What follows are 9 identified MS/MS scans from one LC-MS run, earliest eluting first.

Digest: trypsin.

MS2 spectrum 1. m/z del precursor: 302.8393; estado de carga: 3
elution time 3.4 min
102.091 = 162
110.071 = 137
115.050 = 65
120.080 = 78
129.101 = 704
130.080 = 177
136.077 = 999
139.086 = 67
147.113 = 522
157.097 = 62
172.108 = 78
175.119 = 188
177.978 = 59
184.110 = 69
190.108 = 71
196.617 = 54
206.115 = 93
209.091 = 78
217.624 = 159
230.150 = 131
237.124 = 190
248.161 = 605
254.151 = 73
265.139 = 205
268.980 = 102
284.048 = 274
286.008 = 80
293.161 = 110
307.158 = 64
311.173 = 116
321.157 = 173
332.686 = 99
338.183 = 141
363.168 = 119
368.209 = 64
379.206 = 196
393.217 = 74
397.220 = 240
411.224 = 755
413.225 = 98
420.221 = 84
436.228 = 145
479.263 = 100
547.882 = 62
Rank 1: NKPGVYTK
Conf.: very strong, 99%
Other candidates: none in contention
PTMs: none
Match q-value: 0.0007
Residues the ladder does not order: N1-K2, P3-G4
Annotated peaks:
129.101 → y1-H2O
136.077 → Imm-Y
147.113 → y1
157.097 → internal GV
190.108 → b4-H2O++
206.115 → y3++
230.150 → y2-H2O
248.161 → y2
254.151 → internal PGV
332.686 → y6++
379.206 → b4-H2O
393.217 → y3-H2O
397.220 → b4
411.224 → y3
479.263 → b5-NH3

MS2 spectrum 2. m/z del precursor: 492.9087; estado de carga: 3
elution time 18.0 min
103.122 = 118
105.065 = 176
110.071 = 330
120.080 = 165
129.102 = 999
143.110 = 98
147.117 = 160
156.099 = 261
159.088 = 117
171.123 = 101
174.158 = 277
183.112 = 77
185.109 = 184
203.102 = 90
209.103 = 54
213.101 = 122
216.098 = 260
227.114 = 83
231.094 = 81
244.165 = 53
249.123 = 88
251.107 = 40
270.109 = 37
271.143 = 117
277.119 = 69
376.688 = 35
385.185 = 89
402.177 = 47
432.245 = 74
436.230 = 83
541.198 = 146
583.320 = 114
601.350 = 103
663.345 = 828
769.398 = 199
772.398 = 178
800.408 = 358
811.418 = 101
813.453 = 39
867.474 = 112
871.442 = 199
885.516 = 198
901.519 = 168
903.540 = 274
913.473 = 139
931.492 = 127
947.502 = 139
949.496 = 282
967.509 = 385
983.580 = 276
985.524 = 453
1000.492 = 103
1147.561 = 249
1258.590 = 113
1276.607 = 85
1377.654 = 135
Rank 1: VTEFEAHPDYIR
Conf.: very strong, 99%
Other candidates: none in contention
PTMs: none
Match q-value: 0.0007
Residues the ladder does not order: P8-R12
Annotated peaks:
110.071 → Imm-H
120.080 → Imm-F
183.112 → b2-H2O
436.230 → y7++
663.345 → y5
800.408 → y6
871.442 → y7
1000.492 → y8
1147.561 → y9
1258.590 → y10-H2O
1276.607 → y10
1377.654 → y11

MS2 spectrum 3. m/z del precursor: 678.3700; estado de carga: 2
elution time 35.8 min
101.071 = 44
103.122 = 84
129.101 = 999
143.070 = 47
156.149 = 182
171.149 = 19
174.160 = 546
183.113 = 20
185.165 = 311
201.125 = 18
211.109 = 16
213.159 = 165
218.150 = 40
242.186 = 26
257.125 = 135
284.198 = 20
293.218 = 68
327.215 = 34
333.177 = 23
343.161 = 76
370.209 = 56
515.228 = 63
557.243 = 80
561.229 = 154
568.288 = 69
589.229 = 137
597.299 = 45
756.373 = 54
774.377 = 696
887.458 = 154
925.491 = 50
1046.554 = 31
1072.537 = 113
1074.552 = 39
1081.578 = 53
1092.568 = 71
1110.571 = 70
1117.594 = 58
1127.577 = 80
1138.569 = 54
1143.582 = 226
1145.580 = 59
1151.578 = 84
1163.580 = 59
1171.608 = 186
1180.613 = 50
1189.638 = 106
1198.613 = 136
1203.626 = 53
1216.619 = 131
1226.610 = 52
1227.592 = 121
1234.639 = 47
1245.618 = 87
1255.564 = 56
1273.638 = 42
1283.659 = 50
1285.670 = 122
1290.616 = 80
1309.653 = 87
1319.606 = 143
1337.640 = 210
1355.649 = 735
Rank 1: LVAGQIPTGWDAK
Conf.: very strong, 99%
Other candidates: none in contention
PTMs: none
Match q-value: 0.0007
Residues the ladder does not order: L1-V2, G4-Q5, P7-W10, A12-K13
Annotated peaks:
101.071 → Imm-Q
129.101 → y1-H2O
185.165 → a2
201.125 → y2-NH3
213.159 → b2
218.150 → y2
257.125 → internal AGQ
284.198 → b3
333.177 → y3
370.209 → internal AGQI
756.373 → y7-H2O
774.377 → y7
887.458 → y8
1072.537 → y10
1138.569 → b11
1143.582 → y11

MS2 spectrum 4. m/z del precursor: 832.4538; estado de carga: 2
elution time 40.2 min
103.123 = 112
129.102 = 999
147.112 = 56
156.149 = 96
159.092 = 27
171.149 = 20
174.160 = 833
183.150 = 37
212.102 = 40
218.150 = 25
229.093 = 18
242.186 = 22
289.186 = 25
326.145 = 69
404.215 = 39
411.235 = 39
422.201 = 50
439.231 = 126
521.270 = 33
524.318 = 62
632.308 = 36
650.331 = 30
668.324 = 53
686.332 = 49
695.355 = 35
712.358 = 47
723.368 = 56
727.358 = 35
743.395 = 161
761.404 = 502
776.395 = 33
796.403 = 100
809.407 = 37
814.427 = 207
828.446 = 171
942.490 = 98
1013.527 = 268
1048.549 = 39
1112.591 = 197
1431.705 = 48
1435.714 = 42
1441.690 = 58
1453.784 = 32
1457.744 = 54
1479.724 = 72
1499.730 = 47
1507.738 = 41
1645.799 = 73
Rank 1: LPNNLVANPDIVDAAK
Conf.: very strong, 99%
Other candidates: none in contention
PTMs: none
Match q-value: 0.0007
Residues the ladder does not order: L1-P2, P9-D10, I11-V12
Annotated peaks:
129.102 → y1-H2O
147.112 → y1
183.150 → a2
218.150 → y2
289.186 → y3
326.145 → internal PNN
404.215 → y4
411.235 → a4
422.201 → b4-NH3
439.231 → b4
828.446 → y8
942.490 → y9
1013.527 → y10
1048.549 → b10
1112.591 → y11
1453.784 → y14

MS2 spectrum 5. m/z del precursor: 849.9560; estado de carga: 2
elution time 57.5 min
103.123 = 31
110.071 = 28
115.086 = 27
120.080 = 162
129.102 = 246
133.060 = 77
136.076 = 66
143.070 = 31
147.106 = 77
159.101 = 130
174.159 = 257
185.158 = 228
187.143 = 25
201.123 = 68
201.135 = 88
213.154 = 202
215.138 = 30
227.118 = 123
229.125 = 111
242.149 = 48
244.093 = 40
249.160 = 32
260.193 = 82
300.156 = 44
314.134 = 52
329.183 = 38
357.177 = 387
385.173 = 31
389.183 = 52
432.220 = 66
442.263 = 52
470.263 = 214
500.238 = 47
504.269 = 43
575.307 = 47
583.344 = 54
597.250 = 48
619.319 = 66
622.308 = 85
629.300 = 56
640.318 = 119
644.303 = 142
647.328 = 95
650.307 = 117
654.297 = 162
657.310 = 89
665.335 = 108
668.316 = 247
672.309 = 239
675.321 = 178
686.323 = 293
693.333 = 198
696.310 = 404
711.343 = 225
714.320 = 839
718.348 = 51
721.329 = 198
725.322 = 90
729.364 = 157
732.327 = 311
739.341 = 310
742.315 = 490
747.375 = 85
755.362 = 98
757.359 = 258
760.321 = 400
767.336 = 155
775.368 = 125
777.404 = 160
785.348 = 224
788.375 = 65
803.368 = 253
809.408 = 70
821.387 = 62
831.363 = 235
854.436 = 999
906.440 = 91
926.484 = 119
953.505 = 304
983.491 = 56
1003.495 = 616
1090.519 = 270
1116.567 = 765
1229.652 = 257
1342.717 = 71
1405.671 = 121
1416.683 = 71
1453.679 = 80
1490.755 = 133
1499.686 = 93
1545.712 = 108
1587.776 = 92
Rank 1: LDQLIYVPLPDEAGR
Conf.: very strong, 99%
Other candidates: none in contention
PTMs: none
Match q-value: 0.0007
Residues the ladder does not order: L1-Q3, P8-L9, P10-D11, E12-R15
Annotated peaks:
136.076 → Imm-Y
201.123 → a2
329.183 → a3
357.177 → b3
432.220 → y4
442.263 → a4
470.263 → b4
583.344 → b5
644.303 → y6
854.436 → y8
953.505 → y9
1116.567 → y10
1229.652 → y11

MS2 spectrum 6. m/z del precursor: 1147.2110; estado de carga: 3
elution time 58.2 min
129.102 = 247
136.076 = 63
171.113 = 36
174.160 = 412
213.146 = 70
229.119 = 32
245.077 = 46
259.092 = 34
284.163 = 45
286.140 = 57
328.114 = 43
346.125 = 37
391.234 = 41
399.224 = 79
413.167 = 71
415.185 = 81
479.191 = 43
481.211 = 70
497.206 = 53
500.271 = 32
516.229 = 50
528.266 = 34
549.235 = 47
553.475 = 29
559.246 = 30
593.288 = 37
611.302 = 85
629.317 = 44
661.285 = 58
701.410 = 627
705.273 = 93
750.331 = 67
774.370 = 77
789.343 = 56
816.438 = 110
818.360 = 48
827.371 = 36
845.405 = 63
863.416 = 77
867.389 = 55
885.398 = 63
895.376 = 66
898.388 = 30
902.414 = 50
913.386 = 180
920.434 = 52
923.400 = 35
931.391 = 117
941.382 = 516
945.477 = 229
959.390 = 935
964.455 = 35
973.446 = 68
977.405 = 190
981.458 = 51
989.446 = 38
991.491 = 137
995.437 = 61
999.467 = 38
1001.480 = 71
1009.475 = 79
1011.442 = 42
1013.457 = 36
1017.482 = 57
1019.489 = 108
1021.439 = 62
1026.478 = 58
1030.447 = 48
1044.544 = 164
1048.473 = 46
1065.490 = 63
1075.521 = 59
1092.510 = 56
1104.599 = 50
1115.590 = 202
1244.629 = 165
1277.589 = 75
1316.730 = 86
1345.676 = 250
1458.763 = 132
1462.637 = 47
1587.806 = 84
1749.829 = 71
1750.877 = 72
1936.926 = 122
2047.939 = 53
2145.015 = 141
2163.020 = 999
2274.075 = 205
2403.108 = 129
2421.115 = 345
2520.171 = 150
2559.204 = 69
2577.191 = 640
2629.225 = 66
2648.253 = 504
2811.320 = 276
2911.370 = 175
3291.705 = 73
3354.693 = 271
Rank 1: LGLDETYAGVEEPEGEYELTEAVEDGPRPFK
Conf.: very strong, 99%
Other candidates: none in contention
PTMs: none
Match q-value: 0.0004
Residues the ladder does not order: L1-G2, L3-D4, P13-E14, G15-E16, G26-R28, P29-K31
Annotated peaks:
129.102 → y1-H2O
136.076 → Imm-Y
171.113 → b2
229.119 → internal LD
245.077 → internal DE
259.092 → internal EE
286.140 → internal GLD
328.114 → internal DET-H2O
346.125 → internal DET
391.234 → y3
399.224 → b4
413.167 → internal EPEG
415.185 → internal GLDE
500.271 → a5
528.266 → b5
611.302 → b6-H2O
629.317 → b6
701.410 → y6
705.273 → internal PEGEYE
774.370 → b7-H2O
816.438 → y7
845.405 → b8-H2O
863.416 → b8
902.414 → b9-H2O
920.434 → b9
945.477 → y8
1044.544 → y9
1115.590 → y10
1244.629 → y11
1277.589 → b12
1345.676 → y12
1458.763 → y13
1587.806 → y14
1750.877 → y15
1936.926 → y17
2047.939 → y18-H2O
2145.015 → y19-H2O
2163.020 → y19
2274.075 → y20-H2O
2403.108 → y21-H2O
2421.115 → y21
2520.171 → y22
2559.204 → y23-H2O
2577.191 → y23
2648.253 → y24
2811.320 → y25

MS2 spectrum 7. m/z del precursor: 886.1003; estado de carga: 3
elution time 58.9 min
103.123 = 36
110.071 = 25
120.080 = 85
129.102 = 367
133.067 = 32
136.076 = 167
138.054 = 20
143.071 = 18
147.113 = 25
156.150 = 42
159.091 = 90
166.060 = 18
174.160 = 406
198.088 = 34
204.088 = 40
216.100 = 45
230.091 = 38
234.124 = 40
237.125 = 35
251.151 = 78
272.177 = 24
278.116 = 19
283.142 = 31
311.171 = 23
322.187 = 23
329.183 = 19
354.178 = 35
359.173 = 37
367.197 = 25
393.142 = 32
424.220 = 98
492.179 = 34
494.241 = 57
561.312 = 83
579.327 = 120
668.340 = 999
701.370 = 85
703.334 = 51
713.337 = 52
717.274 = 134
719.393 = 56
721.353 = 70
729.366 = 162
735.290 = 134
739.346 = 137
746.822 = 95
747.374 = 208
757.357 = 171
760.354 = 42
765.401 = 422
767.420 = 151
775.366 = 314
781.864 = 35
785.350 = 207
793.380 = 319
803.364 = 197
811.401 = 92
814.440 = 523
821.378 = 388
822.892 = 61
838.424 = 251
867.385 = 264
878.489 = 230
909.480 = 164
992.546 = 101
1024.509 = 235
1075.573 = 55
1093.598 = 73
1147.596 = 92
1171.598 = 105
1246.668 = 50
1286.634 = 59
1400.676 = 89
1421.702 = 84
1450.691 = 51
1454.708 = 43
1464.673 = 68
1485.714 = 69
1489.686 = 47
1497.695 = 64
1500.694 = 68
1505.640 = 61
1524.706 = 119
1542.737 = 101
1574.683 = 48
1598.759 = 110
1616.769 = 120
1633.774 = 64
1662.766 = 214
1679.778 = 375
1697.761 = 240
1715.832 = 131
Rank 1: LHAGTVWINTYNDFDAAVPFGGYK
Conf.: very strong, 99%
Other candidates: none in contention
PTMs: none
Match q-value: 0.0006
Residues the ladder does not order: L1-H2, G4-V6, Y11-D13, P19-F20, G22-Y23
Annotated peaks:
110.071 → Imm-H
120.080 → Imm-F
129.102 → y1-H2O
136.076 → Imm-Y
147.113 → y1
159.091 → Imm-W
251.151 → b2
278.116 → internal GGY
311.171 → internal INT-H2O
322.187 → b3
329.183 → internal INT
359.173 → internal PFGG
367.197 → y3
393.142 → internal YND
424.220 → y4
561.312 → b6-H2O
579.327 → b6
668.340 → y6
765.401 → b7
767.420 → y7
878.489 → b8
909.480 → y9
992.546 → b9
1024.509 → y10
1075.573 → b10-H2O
1093.598 → b10
1171.598 → y11
1485.714 → b13

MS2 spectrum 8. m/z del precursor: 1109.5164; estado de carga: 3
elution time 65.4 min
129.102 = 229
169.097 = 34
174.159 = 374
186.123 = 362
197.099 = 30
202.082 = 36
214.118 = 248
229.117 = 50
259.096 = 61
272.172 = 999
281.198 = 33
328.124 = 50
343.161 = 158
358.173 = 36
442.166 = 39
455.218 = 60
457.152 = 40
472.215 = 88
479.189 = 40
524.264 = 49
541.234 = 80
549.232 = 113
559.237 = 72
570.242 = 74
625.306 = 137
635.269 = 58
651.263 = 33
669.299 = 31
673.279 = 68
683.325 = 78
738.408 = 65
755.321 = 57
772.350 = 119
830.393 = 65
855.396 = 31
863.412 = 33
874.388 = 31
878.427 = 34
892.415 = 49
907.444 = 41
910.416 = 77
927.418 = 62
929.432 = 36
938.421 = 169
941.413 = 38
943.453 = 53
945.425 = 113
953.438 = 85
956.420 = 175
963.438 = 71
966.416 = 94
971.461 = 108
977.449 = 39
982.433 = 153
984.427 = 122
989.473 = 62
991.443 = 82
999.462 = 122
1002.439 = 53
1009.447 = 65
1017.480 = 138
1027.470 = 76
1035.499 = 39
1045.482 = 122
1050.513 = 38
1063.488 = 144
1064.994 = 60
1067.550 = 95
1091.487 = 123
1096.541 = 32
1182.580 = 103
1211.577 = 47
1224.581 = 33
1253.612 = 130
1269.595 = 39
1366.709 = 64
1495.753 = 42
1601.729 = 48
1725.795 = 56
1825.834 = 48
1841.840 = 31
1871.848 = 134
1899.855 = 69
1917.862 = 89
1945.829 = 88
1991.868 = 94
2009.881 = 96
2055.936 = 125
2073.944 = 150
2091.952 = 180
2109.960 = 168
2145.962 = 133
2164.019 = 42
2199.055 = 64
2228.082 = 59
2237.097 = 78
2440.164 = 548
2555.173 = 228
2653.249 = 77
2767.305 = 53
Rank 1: NVEESNVDPDELLFDDELADESLLTHDPR
Conf.: very strong, 99%
Other candidates: none in contention
PTMs: none
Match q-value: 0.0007
Residues the ladder does not order: N1-V2, E4-S5, E11-F14, E21-L24, H26-D27, P28-R29
Annotated peaks:
186.123 → a2
202.082 → internal SN
214.118 → b2
229.117 → internal VE
272.172 → y2
343.161 → b3
455.218 → internal PDEL
524.264 → y4
541.234 → b5-H2O
559.237 → b5
625.306 → y5
673.279 → b6
755.321 → b7-NH3
772.350 → b7
863.412 → y15++
966.416 → b9-H2O
984.427 → b9
1050.513 → y9-NH3
1067.550 → y9
1182.580 → y10
1211.577 → y21-H2O++
1253.612 → y11
1269.595 → y22-NH3++
1366.709 → y12
1495.753 → y13
1601.729 → b14
1725.795 → y15
2055.936 → b18-H2O
2073.944 → b18
2228.082 → y19
2440.164 → y21
2555.173 → y22

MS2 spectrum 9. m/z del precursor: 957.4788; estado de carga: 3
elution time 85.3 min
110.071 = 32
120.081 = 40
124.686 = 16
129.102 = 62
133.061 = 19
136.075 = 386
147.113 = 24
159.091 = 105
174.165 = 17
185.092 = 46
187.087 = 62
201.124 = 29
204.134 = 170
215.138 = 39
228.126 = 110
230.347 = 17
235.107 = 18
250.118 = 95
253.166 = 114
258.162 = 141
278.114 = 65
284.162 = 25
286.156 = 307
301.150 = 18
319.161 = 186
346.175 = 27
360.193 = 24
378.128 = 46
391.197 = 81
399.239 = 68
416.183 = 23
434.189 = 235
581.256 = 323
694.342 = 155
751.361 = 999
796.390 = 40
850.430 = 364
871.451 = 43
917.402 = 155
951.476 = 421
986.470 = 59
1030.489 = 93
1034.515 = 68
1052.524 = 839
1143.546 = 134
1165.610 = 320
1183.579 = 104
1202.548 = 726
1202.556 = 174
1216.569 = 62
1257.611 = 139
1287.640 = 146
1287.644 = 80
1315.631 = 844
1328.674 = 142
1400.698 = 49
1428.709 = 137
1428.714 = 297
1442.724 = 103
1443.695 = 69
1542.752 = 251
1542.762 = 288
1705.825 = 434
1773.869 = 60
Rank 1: VWLSFTHDTDILNYLTTVGLFDDGK
Conf.: very strong, 99%
Other candidates: none in contention
PTMs: none
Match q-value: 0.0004
Residues the ladder does not order: V1-W2, S4-H7, T9-D10
Annotated peaks:
110.071 → Imm-H
120.081 → Imm-F
129.102 → y1-H2O
136.075 → Imm-Y
147.113 → y1
159.091 → Imm-W
201.124 → internal LS
204.134 → y2
215.138 → internal LT
235.107 → internal SF
250.118 → internal NY-CO
258.162 → a2
278.114 → internal NY
286.156 → b2
301.150 → y3-H2O
319.161 → y3
378.128 → internal FDD
391.197 → internal LNY
399.239 → b3
434.189 → y4
581.256 → y5
694.342 → y6
751.361 → y7
850.430 → y8
871.451 → b7
951.476 → y9
986.470 → b8
1034.515 → y10-H2O
1052.524 → y10
1165.610 → y11
1202.548 → b10
1287.640 → a11
1315.631 → b11
1328.674 → y12
1428.714 → b12
1442.724 → y13
1542.762 → b13
1705.825 → b14